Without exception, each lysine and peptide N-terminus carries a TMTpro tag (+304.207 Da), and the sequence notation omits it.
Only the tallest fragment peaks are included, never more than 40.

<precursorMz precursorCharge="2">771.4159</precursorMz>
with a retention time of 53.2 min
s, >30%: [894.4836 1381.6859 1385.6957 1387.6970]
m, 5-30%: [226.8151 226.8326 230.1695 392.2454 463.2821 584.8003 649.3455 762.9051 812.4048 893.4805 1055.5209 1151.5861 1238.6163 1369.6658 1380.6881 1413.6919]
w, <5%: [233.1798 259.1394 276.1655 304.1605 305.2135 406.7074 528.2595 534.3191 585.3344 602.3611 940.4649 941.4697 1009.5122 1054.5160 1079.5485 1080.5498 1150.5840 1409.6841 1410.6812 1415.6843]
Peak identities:
* 893.4805 = y7
* 649.3455 = b4
* 762.9051 = precursor-NH3++
* 392.2454 = b1
* 812.4048 = b5
* 463.2821 = b2
* 305.2135 = whole tag
* 585.3344 = y5-NH3
* 1054.5160 = b7
* 1080.5498 = y9 isotope
* 1079.5485 = y9
* 276.1655 = y2
* 1150.5840 = y10
* 534.3191 = b3
* 602.3611 = y5
* 259.1394 = y2-NH3
* 940.4649 = b6
Shortlist:
1. SAADYQNLVTR - confident, 99%
Mods: only the fixed ones
Formula: C60[13C]7H109N17[15N]2O22
Theoretical neutral mass: 1540.8170 Da
Explained intensity: 22%
Cleavages seen: 8 of 10
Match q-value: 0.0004
Protein match: Cis/trans isomerase (cti, Q6MMH8)
Location: 749-759
Species: Bdellovibrio bacteriovorus
Neutral mass: 1540.817 Da

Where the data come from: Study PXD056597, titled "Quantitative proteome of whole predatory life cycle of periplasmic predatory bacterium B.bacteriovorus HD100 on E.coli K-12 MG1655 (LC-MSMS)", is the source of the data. The sample was sourced from Bdellovibrio bacteriovorus HD100. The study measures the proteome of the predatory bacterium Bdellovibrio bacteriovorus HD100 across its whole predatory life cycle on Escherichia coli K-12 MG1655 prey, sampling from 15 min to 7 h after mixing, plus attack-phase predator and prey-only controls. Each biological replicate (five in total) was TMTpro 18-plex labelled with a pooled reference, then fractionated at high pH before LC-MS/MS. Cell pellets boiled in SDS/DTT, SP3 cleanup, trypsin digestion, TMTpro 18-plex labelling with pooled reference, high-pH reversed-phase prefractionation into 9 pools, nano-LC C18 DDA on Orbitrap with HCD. Proteolytic enzyme: trypsin. Acquired on Orbitrap Fusion Lumos.